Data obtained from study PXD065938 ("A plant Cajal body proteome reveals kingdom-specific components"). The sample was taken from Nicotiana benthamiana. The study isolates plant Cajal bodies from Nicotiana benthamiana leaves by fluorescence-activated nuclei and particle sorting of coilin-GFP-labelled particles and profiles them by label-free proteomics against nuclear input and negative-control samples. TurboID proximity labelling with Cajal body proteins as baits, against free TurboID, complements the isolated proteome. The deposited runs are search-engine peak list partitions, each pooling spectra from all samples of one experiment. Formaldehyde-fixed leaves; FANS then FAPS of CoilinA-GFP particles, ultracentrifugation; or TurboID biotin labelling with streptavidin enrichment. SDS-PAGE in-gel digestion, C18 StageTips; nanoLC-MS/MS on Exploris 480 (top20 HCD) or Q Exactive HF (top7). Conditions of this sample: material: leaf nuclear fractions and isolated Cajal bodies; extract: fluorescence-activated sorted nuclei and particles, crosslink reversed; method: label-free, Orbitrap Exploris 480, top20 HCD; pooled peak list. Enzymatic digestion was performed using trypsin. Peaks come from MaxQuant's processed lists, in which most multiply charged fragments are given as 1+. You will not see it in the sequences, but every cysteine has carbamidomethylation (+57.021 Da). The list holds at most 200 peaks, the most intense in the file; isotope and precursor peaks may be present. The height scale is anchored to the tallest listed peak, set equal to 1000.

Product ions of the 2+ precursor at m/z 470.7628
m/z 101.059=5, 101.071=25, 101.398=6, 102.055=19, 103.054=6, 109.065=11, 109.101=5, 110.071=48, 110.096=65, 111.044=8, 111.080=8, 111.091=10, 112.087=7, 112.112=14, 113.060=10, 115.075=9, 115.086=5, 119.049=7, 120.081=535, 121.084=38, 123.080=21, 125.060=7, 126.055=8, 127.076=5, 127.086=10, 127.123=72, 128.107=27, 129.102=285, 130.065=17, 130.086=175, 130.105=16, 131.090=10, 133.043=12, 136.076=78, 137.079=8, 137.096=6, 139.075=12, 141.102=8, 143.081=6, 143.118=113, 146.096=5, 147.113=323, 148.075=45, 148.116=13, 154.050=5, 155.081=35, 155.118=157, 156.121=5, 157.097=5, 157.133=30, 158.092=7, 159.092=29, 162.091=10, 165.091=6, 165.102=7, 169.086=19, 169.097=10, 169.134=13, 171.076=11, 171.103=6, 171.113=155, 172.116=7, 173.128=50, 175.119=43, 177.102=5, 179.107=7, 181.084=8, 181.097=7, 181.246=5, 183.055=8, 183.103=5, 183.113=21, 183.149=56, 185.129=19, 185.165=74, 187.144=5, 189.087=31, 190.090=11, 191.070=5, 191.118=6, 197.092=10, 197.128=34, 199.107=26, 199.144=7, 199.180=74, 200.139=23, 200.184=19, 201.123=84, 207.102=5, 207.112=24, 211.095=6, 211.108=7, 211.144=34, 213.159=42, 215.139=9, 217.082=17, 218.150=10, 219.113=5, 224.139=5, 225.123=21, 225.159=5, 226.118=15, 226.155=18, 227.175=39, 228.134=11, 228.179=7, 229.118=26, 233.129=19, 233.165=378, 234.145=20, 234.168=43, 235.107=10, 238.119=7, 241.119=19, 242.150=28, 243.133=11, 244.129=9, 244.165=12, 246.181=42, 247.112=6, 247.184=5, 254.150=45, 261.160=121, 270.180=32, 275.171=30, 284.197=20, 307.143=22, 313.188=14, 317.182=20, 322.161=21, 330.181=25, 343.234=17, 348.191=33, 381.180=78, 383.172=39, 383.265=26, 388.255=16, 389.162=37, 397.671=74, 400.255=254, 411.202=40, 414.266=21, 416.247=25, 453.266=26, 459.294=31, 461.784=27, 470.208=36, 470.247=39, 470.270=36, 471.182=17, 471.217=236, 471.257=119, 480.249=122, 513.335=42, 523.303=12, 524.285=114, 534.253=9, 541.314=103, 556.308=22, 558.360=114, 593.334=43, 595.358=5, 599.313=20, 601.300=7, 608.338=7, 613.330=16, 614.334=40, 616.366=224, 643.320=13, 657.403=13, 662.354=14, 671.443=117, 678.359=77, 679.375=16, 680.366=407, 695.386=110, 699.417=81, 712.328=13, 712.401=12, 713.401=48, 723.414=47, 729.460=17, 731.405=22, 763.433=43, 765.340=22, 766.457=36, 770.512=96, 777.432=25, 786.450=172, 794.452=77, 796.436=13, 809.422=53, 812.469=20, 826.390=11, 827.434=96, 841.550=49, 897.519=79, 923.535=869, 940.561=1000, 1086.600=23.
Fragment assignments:
m/z 147.113: y1
m/z 234.145: y2
m/z 381.180: y3
m/z 480.249: y4
m/z 593.334: y5
m/z 680.366: y6
m/z 827.434: y7
m/z 261.160: b2
m/z 348.191: b3
m/z 129.102: y1-H2O
m/z 130.086: y1-NH3
m/z 317.182: y3-CH4SO
m/z 416.247: y4-CH4SO
m/z 616.366: y6-CH4SO
m/z 662.354: y6-H2O
m/z 763.433: y7-CH4SO
m/z 809.422: y7-H2O
m/z 330.181: b3-H2O
m/z 233.165: a2
m/z 120.081: F immonium
m/z 121.084: F immonium isotope
m/z 130.105: y1-H2O isotope
m/z 131.090: y1-NH3 isotope
m/z 148.116: y1 isotope
m/z 234.168: a2 isotope
Putative peptide: LFSIVM[+15.9949]SK (prob. 99%)
Modifications: oxidation on M6
Formula: C43H73N9O12S
Error: +1.2 ppm
Share of listed intensity explained: 30%
Cleavages seen: 7 of 7